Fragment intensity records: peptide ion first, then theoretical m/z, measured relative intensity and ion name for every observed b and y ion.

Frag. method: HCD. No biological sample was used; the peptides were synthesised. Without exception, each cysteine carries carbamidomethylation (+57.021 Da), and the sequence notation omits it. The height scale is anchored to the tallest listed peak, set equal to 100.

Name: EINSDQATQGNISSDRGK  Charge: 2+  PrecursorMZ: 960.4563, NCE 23
[360.235, 73] (y3)
[559.236, 47] (b5)
[562.294, 16] (y5)
[649.326, 73] (y6)
[681.342, 87] (y13^2+)
[782.372, 25] (y15^2+)
[839.393, 100] (y16^2+)
[933.475, 48] (y9)
[1061.533, 28] (y10)
[1162.581, 22] (y11)
[1233.618, 49] (y12)
[1361.677, 53] (y13)

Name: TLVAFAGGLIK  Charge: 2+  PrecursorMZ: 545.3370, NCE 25
[147.113, 3] (y1)
[215.139, 100] (b2)
[260.197, 2] (y2)
[314.207, 29] (b3)
[353.218, 3] (y7^2+)
[373.281, 1] (y3)
[385.245, 9] (b4)
[388.737, 1] (y8^2+)
[430.302, 1] (y4)
[438.271, 11] (y9^2+)
[487.324, 8] (y5)
[494.813, 1] (y10^2+)
[532.313, 2] (b5)
[558.361, 12] (y6)
[603.350, 1] (b6)
[660.372, 1] (b7)
[705.429, 24] (y7)
[717.393, 1] (b8)
[776.466, 43] (y8)
[830.477, 1] (b9)
[875.535, 51] (y9)
[943.561, 1] (b10)
[988.619, 1] (y10)

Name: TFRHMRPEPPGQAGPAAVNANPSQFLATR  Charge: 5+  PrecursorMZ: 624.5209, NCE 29
[175.119, 8] (y1)
[230.648, 1] (y4^2+)
[249.123, 1] (b2)
[276.167, 7] (y2)
[304.182, 2] (y5^2+)
[347.204, 26] (y3)
[352.512, 1] (b8^3+)
[384.863, 11] (b9^3+)
[405.224, 1] (b3)
[415.216, 1] (b6^2+)
[417.213, 2] (b10^3+)
[436.221, 10] (b11^3+)
[460.253, 37] (y8^2+)
[478.907, 23] (b12^3+)
[502.586, 12] (b13^3+)
[517.275, 5] (y9^2+)
[521.593, 16] (b14^3+)
[528.264, 12] (b8^2+)
[553.944, 7] (b15^3+)
[576.790, 16] (b9^2+)
[577.623, 13] (b16^3+)
[601.302, 13] (b17^3+)
[607.356, 45] (y5)
[625.317, 51] (b10^2+)
[634.325, 3] (b18^3+)
[653.827, 40] (b11^2+)
[672.339, 3] (b19^3+)
[696.018, 19] (b20^3+)
[717.857, 75] (b12^2+)
[730.386, 1] (y14^2+)
[735.415, 39] (y6)
[753.375, 23] (b13^2+)
[766.383, 2] (b22^3+)
[778.913, 10] (y15^2+)
[781.886, 100] (b14^2+)
[807.423, 4] (y16^2+)
[822.447, 16] (y7)
[865.931, 12] (b16^2+)
[901.449, 25] (b17^2+)
[919.500, 46] (y8)
[950.984, 8] (b18^2+)
[1008.005, 3] (b19^2+)
[1033.542, 6] (y9)
[1043.524, 4] (b20^2+)
[1055.520, 3] (b8)
[1100.545, 3] (b21^2+)
[1104.580, 2] (y10)
[1218.623, 5] (y11)

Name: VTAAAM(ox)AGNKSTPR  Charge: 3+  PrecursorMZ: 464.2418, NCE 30
[175.119, 4] (y1)
[201.123, 24] (b2)
[272.172, 7] (y2)
[373.219, 5] (y3)
[380.209, 2] (y7^2+)
[415.728, 6] (y8^2+)
[460.251, 12] (y4)
[489.245, 19] (y9^2+)
[524.764, 39] (y10^2+)
[560.277, 52] (b12^2+)
[560.282, 52] (y11^2+)
[561.270, 3] (b6)
[588.346, 5] (y5)
[595.801, 100] (y12^2+)
[646.325, 50] (y13^2+)
[702.389, 5] (y6)
[759.411, 23] (y7)
[830.448, 27] (y8)
[977.483, 7] (y9)
[1048.520, 4] (y10)
[1119.546, 1] (b12)
[1119.557, 1] (y11)

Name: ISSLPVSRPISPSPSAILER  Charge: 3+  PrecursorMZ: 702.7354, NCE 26
[175.119, 1] (y1)
[201.123, 3] (b2)
[288.155, 4] (b3)
[393.229, 3] (y7^2+)
[401.239, 1] (b4)
[417.246, 1] (y3)
[420.751, 1] (b8^2+)
[485.272, 1] (y9^2+)
[528.788, 1] (y10^2+)
[530.330, 1] (y4)
[569.335, 8] (b11^2+)
[601.367, 1] (y5)
[633.856, 1] (y12^2+)
[688.399, 1] (y6)
[711.907, 1] (y13^2+)
[755.423, 3] (y14^2+)
[785.452, 2] (y7)
[804.957, 3] (y15^2+)
[845.480, 1] (b17^2+)
[853.483, 100] (y16^2+)
[872.484, 1] (y8)
[910.025, 3] (y17^2+)
[953.541, 18] (y18^2+)
[969.536, 1] (y9)
[997.057, 13] (y19^2+)
[1050.631, 1] (b10)
[1056.568, 1] (y10)
[1137.663, 1] (b11)
[1266.705, 1] (y12)
[1321.747, 1] (b13)

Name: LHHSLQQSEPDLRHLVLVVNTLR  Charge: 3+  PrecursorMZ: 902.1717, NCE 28
[175.119, 6] (y1)
[251.150, 50] (b2)
[252.150, 4] (y4^2+)
[388.209, 28] (b3)
[466.241, 2] (b8^2+)
[475.241, 8] (b4)
[582.367, 3] (y10^2+)
[588.325, 7] (b5)
[716.384, 7] (b6)
[716.959, 100] (y12^2+)
[771.395, 6] (b13^2+)
[814.515, 6] (y7)
[822.999, 27] (y14^2+)
[844.442, 5] (b7)
[887.520, 6] (y15^2+)
[913.583, 5] (y8)
[931.036, 17] (y16^2+)
[995.066, 10] (y17^2+)
[1002.542, 4] (b17^2+)
[1059.095, 15] (y18^2+)
[1060.517, 9] (b9)
[1159.153, 47] (y20^2+)
[1227.682, 44] (y21^2+)
[1272.597, 13] (b11)

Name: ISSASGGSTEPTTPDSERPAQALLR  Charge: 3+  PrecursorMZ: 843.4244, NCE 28
[175.119, 4] (y1)
[201.123, 9] (b2)
[288.155, 5] (b3)
[288.203, 1] (y2)
[359.193, 4] (b4)
[446.225, 3] (b5)
[462.791, 1] (y8^2+)
[503.246, 1] (b6)
[560.267, 2] (b7)
[570.828, 9] (y10^2+)
[647.299, 1] (b8)
[676.868, 17] (y12^2+)
[727.392, 4] (y13^2+)
[748.347, 2] (b9)
[768.473, 2] (y7)
[777.915, 3] (y14^2+)
[826.442, 100] (y15^2+)
[877.390, 2] (b10)
[890.963, 20] (y16^2+)
[941.487, 28] (y17^2+)
[985.003, 18] (y18^2+)
[1013.514, 22] (y19^2+)
[1042.024, 45] (y20^2+)
[1064.493, 2] (b22^2+)
[1085.540, 42] (y21^2+)
[1121.059, 7] (y22^2+)
[1140.648, 1] (y10)
[1164.575, 9] (y23^2+)
[1208.091, 7] (y24^2+)

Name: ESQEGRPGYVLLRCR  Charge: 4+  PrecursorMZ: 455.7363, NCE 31
[175.119, 12] (y1)
[217.082, 3] (b2)
[302.671, 2] (y4^2+)
[335.150, 3] (y2)
[359.213, 3] (y5^2+)
[378.546, 9] (y9^3+)
[408.747, 4] (y6^2+)
[430.580, 4] (y10^3+)
[449.587, 100] (y11^3+)
[490.279, 5] (y7^2+)
[492.602, 79] (y12^3+)
[518.790, 10] (y8^2+)
[535.288, 44] (y13^3+)
[564.298, 26] (y14^3+)
[567.316, 43] (y9^2+)

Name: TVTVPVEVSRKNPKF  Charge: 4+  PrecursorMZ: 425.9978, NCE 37
[166.086, 12] (y1)
[201.123, 100] (b2)
[294.181, 16] (y2)
[302.171, 41] (b3)
[391.234, 23] (y3)
[401.239, 24] (b4)
[434.251, 7] (y11^3+)
[438.756, 15] (y7^2+)
[488.290, 20] (y8^2+)
[498.292, 8] (b5)
[505.277, 3] (y4)
[534.806, 5] (b10^2+)
[552.812, 35] (y9^2+)
[602.346, 18] (y10^2+)
[633.372, 2] (y5)
[650.872, 18] (y11^2+)
[700.406, 1] (y12^2+)
[789.473, 1] (y6)
[876.505, 11] (y7)
[975.573, 7] (y8)
[1104.616, 12] (y9)
[1203.684, 5] (y10)

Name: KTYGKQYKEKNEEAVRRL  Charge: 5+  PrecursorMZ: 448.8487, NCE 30
[132.102, 2] (y1)
[230.150, 2] (b2)
[272.190, 2] (y4^2+)
[288.203, 2] (y2)
[289.668, 2] (b5^2+)
[307.708, 27] (y5^2+)
[353.698, 1] (b6^2+)
[372.230, 30] (y6^2+)
[393.213, 2] (b3)
[415.230, 3] (y10^3+)
[418.900, 3] (b10^3+)
[435.229, 3] (b7^2+)
[436.751, 34] (y7^2+)
[450.235, 9] (b4)
[457.928, 18] (y11^3+)
[493.773, 61] (y8^2+)
[499.277, 16] (b8^2+)
[512.283, 53] (y12^3+)
[554.969, 17] (y13^3+)
[557.820, 34] (y9^2+)
[563.798, 5] (b9^2+)
[578.330, 8] (b5)
[597.667, 10] (y14^3+)
[599.644, 4] (b15^3+)
[616.674, 100] (y15^3+)
[622.341, 50] (y10^2+)
[627.846, 2] (b10^2+)
[671.029, 20] (y16^3+)
[686.389, 19] (y11^2+)
[767.920, 13] (y12^2+)
[831.950, 9] (y13^2+)
[869.452, 1] (b7)

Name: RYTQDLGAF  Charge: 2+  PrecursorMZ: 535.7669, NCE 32
[166.086, 100] (y1)
[237.123, 18] (y2)
[275.143, 2] (b4^2+)
[294.145, 3] (y3)
[320.172, 3] (b2)
[332.656, 5] (b5^2+)
[389.198, 1] (b6^2+)
[407.229, 1] (y4)
[417.709, 5] (b7^2+)
[421.219, 3] (b3)
[453.227, 2] (b8^2+)
[549.278, 7] (b4)
[664.305, 81] (b5)
[777.389, 17] (b6)
[834.410, 88] (b7)
[905.448, 61] (b8)